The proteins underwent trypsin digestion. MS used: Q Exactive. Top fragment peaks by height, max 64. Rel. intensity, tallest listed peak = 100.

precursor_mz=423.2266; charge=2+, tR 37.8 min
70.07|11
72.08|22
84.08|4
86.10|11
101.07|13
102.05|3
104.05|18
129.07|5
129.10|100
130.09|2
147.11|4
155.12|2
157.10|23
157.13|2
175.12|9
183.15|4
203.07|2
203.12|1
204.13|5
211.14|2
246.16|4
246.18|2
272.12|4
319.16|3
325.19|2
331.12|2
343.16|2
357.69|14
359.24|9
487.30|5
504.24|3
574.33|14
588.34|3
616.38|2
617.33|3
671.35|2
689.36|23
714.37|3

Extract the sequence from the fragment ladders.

Precursor m/z = 423.2266, charge = 2+, neutral mass = 844.439 Da.

y ladder from the C-terminus, baseline water + proton = 19.018:
y1 175.12: +156.10 = R
y2 246.16: +71.04 = A
y3 359.24: +113.08 = L/I
y4 487.30: +128.06 = Q
y5 574.33: +87.03 = S
y6 689.36: +115.03 = D
From the end of the y ladder to the whole peptide (MH+): 156.09 = a gap consistent with R, or G + V

b ions read from the N-terminal end; the starting point is a proton (1.007):
b? 157.10: +156.09 = a gap consistent with R, or G + V
b? 272.12: +115.02 = D

These steps get as far as (156.09 Da)DSQLAR, leaving the gaps open. Each L may be isoleucine.

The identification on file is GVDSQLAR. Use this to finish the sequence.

GV weighs 156.090, for the gap of 156.09.
Whole peptide: calculated 844.440 Da, measured 844.439.

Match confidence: 0.99
Peak identities:
  129.10 a2
  157.10 b2
  689.36 y6
  72.08 Imm-V
  574.33 y5
  101.07 Imm-Q
  86.10 Imm-L/I
  175.12 y1
  359.24 y3
  487.30 y4
  246.16 y2
  272.12 b3
  203.07 int(DS)
  331.12 int(DSQ)